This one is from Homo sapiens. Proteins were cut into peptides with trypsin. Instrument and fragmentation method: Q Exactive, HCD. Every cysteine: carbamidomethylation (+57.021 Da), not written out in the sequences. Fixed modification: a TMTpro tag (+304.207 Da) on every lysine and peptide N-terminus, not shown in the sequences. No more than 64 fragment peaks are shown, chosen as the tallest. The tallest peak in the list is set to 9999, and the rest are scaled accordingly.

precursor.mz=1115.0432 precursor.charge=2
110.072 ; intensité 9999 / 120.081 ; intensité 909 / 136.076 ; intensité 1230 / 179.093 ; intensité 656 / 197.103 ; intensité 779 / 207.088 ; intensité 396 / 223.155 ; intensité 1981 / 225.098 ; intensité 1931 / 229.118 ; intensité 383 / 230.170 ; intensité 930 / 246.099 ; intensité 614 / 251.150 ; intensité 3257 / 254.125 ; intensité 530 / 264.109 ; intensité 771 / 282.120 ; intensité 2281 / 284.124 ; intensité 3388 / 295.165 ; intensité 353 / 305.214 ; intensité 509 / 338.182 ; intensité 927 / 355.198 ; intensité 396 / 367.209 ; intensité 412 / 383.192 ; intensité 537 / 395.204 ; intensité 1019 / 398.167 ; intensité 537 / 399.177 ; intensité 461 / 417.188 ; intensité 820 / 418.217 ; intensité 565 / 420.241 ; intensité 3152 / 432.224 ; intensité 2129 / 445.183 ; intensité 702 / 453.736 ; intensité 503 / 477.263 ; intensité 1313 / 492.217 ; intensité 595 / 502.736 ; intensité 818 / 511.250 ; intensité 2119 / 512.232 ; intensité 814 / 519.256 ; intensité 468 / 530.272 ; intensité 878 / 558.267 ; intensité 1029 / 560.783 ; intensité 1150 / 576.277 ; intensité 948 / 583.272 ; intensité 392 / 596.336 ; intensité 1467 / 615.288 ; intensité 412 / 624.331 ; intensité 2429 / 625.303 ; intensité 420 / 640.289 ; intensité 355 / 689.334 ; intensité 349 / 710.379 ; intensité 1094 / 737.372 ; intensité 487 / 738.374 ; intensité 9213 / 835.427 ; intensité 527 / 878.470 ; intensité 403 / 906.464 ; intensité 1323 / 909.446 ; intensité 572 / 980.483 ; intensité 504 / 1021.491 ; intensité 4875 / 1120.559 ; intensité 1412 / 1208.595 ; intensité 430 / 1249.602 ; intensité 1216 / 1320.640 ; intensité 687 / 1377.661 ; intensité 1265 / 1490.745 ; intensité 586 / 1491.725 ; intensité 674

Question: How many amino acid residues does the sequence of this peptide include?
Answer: The peptide has 18 residues.

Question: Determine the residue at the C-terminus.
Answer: Y (tyrosine).

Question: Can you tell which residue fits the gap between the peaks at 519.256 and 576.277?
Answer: The spacing of 57.021 matches glycine (G), whose residue mass is 57.021.

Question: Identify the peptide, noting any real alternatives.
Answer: DGFNPADVEAGLYGSHLY, confident

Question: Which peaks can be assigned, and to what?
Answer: 110.072 = immonium H | 120.081 = immonium F | 136.076 = immonium Y | 197.103 = internal SH-CO | 207.088 = internal SH-H2O | 223.155 = internal HL-CO | 225.098 = internal SH | 229.118 = internal VE | 251.150 = internal HL | 264.109 = internal GSH-H2O | 282.120 = internal GSH | 284.124 = internal PAD | 295.165 = y2 | 305.214 = intact tag | 338.182 = internal SHL | 383.192 = internal PADV | 395.204 = internal GSHL | 398.167 = internal NPAD | 420.241 = b1 | 432.224 = y3 | 445.183 = internal YGSH | 477.263 = b2 | 512.232 = internal PADVE | 519.256 = y4 | 558.267 = y5-H2O | 576.277 = y5 | 583.272 = internal PADVEA | 596.336 = a3 | 624.331 = b3 | 710.379 = a4 | 738.374 = b4 | 835.427 = b5 | 878.470 = a6 | 906.464 = b6 | 909.446 = y8 | 980.483 = y9 | 1021.491 = b7 | 1120.559 = b8 | 1208.595 = y11 | 1249.602 = b9 | 1320.640 = b10 | 1377.661 = b11 | 1490.745 = b12

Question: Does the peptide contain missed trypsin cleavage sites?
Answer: No site was missed.

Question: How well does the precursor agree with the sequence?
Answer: The computed m/z is 1115.0428; the error is therefore +0.4 ppm.

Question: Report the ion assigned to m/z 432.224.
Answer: Identity of m/z 432.224: y3 - the last 3 residues (HLY), charge 1+.

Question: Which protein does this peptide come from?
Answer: Methanethiol oxidase (SELENBP1, Q13228), residues 212 to 229.